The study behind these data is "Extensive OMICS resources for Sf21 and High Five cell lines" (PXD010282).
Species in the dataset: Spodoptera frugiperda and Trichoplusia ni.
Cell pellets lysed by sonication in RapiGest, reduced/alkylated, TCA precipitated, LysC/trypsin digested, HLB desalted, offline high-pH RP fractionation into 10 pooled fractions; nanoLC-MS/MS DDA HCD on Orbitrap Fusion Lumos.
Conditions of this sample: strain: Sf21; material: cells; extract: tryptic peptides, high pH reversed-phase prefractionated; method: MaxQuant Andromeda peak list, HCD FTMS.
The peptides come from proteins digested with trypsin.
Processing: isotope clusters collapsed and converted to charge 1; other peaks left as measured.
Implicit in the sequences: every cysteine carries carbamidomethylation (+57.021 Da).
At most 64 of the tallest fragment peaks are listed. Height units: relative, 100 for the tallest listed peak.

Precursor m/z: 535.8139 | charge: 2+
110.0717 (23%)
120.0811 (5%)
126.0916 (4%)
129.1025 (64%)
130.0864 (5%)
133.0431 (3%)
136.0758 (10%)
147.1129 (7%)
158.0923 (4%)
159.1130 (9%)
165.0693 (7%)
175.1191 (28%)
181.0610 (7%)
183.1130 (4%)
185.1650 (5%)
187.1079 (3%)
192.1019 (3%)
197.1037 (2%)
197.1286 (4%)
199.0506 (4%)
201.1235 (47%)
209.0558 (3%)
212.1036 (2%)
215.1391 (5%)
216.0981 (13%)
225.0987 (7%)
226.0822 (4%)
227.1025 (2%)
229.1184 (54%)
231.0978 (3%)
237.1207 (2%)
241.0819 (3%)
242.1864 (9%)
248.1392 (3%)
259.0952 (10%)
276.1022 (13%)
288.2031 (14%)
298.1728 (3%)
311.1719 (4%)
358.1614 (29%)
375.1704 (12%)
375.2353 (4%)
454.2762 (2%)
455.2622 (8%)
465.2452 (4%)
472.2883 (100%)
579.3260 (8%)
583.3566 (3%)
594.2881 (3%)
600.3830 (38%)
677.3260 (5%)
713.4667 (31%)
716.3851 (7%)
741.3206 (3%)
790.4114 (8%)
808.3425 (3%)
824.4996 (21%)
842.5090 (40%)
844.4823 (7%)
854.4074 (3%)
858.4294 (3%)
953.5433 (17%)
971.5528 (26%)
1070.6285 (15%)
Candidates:
#1 VEELKPSLR: 0.99
PTMs: none | Elemental formula: C47H83N13O15 | Error: +0.1 ppm | Share of listed intensity explained: 59% | Cleavages seen: 8 of 8 | Precursor neutral mass: 1069.613 Da
Interpreted peaks:
* 158.09 = y1-NH3
* 175.12 = y1
* 201.12 = a2
* 229.12 = b2
* 242.19 = LK internal
* 288.20 = y2
* 358.16 = b3
* 375.24 = y3
* 454.28 = y4-H2O
* 455.26 = y4-NH3
* 472.29 = y4
* 583.36 = y5-NH3
* 600.38 = y5
* 713.47 = y6
* 824.50 = y7-H2O
* 842.51 = y7
* 953.54 = y8-H2O
* 971.55 = y8